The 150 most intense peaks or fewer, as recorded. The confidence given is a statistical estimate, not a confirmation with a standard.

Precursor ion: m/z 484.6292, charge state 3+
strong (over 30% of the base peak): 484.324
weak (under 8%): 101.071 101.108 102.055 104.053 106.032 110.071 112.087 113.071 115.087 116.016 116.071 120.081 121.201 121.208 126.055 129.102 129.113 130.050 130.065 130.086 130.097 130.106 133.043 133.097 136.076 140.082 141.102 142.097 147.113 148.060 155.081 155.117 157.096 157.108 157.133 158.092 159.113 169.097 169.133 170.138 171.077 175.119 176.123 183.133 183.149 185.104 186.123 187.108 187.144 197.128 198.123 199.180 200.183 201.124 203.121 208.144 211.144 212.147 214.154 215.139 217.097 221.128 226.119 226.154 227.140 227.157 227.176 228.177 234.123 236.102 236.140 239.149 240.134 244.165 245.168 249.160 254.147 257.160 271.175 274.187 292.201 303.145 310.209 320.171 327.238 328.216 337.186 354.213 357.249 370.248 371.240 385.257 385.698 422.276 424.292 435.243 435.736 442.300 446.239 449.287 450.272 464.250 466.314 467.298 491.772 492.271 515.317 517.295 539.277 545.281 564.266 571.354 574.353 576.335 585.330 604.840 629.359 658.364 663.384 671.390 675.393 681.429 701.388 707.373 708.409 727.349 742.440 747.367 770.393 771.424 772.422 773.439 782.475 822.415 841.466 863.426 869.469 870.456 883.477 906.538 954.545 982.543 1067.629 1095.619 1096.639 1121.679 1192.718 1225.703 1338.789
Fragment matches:
  1225.703 y10
  244.165 y2
  1338.789 y11
  199.180 a2
  129.102 y1-H2O
  226.154 y2-H2O
  147.113 y1
  227.176 b2
  112.087 imm R-NH3
  245.168 y2 isotope
  136.076 imm Y
  130.086 y1-NH3
  357.249 y3
  681.429 y6
  200.183 a2 isotope
  129.113 imm R
  101.071 imm Q
  906.538 y8
  604.840 y10-NH3 2+
  227.157 y2-H2O isotope
  101.108 imm K
  228.177 b2 isotope
  227.140 y2-NH3
Hits:
1. ILYRPQPQVLPK: 99%
Elemental formula: C69H114N18O16
Precursor error: -0.2 ppm
Cleavages seen: 7 of 11
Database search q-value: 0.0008
Organism: Nematostella vectensis
Neutral mass: 1450.866 Da

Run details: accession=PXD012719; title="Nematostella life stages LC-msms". This sample is of Nematostella vectensis origin. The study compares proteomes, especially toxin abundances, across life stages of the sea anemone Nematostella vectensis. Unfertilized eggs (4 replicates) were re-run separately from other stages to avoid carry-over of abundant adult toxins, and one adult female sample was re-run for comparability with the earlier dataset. For digestion, trypsin was used. Source instrument: Q Exactive. The peak lists were processed by MaxQuant, which moves fragments of known charge to their 1+ m/z.